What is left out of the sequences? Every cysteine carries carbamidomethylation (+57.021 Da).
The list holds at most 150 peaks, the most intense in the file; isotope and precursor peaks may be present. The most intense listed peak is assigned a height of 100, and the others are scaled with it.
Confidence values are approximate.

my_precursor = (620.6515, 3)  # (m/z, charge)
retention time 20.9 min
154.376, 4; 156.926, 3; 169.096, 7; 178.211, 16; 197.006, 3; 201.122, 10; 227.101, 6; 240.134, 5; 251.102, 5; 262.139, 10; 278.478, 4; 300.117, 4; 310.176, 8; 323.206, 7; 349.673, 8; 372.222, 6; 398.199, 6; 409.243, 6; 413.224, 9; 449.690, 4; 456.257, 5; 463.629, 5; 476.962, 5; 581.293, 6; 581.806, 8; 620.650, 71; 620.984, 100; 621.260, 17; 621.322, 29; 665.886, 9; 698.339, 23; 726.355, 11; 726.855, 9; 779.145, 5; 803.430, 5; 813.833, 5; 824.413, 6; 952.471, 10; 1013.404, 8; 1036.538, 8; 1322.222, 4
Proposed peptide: RAAGGPMGPLGAKDGDVYK
Certainty: strong
Other contenders: none in contention
Modifications: none | Formula: C80H130N24O25S | Calculated monoisotopic mass: 1858.9360 Da | Mass error: -1.8 ppm | Share of listed intensity explained: 66% | Bonds covered: 8 of 18 | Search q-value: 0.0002 | Protein match: LGFP repeat protein (MSMEG_2739, A0QVY4) | Position in protein: 230-248 | Organism: Mycolicibacterium smegmatis | Precursor neutral mass: 1858.933 Da
What each peak is: 310.176 = y2+ | 409.243 = y3+ | 581.293 = y5+ | 824.413 = y7+ | 952.471 = y9+ | 581.806 = y11++ | 413.224 = b5+ | 698.339 = b8+ | 349.673 = b8++ | 398.199 = b9++ | 1036.538 = b12+ | 726.355 = b16++ | 620.650 = p+++ | 620.984 = p+++ isotope | 621.322 = p+++ 2nd isotope | 726.855 = b16++ isotope

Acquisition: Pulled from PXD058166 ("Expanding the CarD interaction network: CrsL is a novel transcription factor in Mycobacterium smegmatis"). The sample was obtained from Mycolicibacterium smegmatis. Sample conditions: material: cells; genotype: wild type (untagged); time: stationary phase (24 h); medium: Middlebrook 7H9 with 0.2% glycerol and 0.05% Tween 80; extract: anti-FLAG immunoprecipitation eluate. The sample was digested using trypsin. Instrument: Orbitrap Fusion Lumos; fragmentation: HCD.